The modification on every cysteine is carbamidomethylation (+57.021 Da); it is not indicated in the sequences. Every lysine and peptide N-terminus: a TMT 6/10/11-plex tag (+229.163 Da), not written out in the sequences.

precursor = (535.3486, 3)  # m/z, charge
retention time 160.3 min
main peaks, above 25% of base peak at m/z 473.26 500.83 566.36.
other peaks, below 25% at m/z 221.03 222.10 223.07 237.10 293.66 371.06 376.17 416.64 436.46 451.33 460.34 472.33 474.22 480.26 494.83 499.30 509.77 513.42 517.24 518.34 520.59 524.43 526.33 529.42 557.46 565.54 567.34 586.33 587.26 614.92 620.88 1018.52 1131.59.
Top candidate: KFHFLPK [70%]; alternatively IFSVGVSVLPK [10%]
Neutral mass: 1603.024 Da
Annotation (first sequence):
ion	m/z
y3(2+)	293.66
y2	473.26
y2+i	474.22
b4-18(2+) or y6-17(2+)	500.83
b4(2+) or y6(2+)	509.77
parent-18(3+)	529.42
b5(2+)	566.36
y3	586.33

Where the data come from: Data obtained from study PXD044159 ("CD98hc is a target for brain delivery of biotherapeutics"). The biological source of the sample is Homo sapiens. The protease used was trypsin. Which instrument and fragmentation? Orbitrap Fusion and CID. Fragment m/z values are accurate only to about 0.5.